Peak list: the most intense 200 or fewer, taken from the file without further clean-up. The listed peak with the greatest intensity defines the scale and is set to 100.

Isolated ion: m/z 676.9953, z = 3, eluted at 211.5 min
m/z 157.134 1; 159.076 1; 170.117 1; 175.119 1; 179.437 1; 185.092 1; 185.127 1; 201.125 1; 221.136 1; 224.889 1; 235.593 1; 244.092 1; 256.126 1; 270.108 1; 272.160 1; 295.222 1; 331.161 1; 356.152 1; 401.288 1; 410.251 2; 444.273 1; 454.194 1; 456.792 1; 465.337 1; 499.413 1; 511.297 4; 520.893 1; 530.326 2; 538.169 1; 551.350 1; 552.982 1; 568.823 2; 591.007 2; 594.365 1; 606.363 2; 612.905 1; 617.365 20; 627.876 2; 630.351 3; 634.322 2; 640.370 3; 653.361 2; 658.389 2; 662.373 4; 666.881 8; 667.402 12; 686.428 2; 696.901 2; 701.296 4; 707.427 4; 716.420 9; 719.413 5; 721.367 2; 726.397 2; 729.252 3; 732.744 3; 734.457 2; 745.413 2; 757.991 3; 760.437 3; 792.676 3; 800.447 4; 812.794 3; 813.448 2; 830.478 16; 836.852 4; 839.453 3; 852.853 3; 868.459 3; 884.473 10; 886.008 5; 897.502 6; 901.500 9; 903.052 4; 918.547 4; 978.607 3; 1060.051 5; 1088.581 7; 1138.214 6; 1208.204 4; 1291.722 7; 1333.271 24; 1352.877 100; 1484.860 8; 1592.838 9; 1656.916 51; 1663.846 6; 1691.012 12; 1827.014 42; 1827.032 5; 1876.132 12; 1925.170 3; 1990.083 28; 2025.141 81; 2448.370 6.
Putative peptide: ALSPEEEEDQANVSEILR
Confidence in the match: fairly high
Also possible: n/a
Modifications: none; Bond coverage: 9 of 17; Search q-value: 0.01; From protein: Uncharacterized protein (LOC112292938, A0A2K1JCE5); Protein positions: 121-138; Precursor neutral mass: 2027.964 Da; Residues the ladder does not order: A1-L2, P4-Q10
Peaks accounted for: 157.13 (a2); 175.12 (y1); 185.13 (b2); 272.16 (b3); 401.29 (y3); 530.33 (y4); 617.37 (y5); 716.42 (y6); 813.45 (y7-17); 830.48 (y7); 884.47 (y8-17); 901.50 (y8)

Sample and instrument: The sample was prepared from Physcomitrium patens. Enzyme: trypsin. Measured on LTQ Orbitrap Velos.